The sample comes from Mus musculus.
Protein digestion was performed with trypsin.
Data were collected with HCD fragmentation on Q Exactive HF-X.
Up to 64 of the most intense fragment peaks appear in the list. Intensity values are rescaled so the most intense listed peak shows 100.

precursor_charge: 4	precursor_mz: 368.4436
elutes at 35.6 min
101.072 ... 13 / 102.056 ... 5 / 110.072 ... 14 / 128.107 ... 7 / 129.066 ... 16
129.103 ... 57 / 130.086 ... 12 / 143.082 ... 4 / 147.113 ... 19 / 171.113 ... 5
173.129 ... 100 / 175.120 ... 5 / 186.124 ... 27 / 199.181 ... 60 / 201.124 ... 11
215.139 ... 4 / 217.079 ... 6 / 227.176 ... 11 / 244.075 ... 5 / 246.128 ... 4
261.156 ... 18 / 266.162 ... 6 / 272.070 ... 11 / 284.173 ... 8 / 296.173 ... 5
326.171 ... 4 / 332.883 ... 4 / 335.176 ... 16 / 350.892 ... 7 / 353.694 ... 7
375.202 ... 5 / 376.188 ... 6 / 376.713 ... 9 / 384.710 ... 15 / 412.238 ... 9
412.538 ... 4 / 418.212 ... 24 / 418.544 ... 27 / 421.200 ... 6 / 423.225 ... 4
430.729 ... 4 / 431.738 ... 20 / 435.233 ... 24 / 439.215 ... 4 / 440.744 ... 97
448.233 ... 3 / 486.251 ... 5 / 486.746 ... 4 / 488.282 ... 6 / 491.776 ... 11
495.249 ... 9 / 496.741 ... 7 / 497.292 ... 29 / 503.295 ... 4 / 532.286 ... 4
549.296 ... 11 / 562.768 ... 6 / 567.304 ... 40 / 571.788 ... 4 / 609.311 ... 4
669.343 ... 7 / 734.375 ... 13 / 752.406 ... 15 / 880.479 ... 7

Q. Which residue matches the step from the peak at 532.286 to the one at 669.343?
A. Subtraction gives 137.057, which matches the residue mass of histidine (H) (137.059).

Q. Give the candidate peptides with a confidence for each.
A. SIQC[Carbamidomethyl]LTVHRN[Deamidated]GGK
How sure: 98%
Other contenders: -

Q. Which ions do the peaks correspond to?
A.
173.129: a(2)+
129.103: y(1)-H2O+
186.124: y(2)-H2O+
435.233: y(8)++
147.113: y(1)+
261.156: y(3)+
335.176: y(6)++
384.710: y(7)++
110.072: imm. H
101.072: imm. Q
130.086: y(1)-NH3+
201.124: b(2)+
491.776: y(9)++
669.343: y(6)+
571.788: y(10)++
532.286: y(5)+

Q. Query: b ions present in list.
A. b2.

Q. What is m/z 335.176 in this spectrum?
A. At m/z 335.176 the ion is y(6)++, which denotes the last 6 residues (HRNGGK), charge 2+.